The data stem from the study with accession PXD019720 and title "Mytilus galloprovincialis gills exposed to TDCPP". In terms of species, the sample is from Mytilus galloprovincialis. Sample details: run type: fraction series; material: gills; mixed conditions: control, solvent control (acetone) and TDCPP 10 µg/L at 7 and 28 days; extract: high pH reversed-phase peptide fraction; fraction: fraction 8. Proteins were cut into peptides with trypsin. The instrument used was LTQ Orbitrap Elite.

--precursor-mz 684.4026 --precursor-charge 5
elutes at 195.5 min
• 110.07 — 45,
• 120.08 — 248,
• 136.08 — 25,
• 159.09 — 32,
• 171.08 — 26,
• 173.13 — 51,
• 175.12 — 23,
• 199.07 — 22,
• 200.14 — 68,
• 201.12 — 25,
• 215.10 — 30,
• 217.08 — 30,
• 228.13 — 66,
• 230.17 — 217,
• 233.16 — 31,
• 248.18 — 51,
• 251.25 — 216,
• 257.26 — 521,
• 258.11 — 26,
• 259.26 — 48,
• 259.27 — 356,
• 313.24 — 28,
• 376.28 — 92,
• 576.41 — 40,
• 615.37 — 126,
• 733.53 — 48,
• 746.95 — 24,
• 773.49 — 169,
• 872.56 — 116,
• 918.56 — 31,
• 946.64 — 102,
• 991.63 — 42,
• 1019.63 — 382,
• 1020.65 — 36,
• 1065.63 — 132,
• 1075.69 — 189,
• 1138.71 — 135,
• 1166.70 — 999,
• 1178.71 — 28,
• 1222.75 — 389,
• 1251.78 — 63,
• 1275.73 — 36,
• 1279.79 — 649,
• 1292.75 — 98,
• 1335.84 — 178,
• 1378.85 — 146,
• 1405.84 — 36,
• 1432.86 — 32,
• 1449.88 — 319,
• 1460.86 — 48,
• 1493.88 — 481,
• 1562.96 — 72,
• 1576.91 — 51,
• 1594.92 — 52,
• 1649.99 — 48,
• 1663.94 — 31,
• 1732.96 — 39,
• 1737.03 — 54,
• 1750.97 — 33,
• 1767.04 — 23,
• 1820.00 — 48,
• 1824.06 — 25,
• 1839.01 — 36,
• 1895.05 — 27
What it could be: no confident match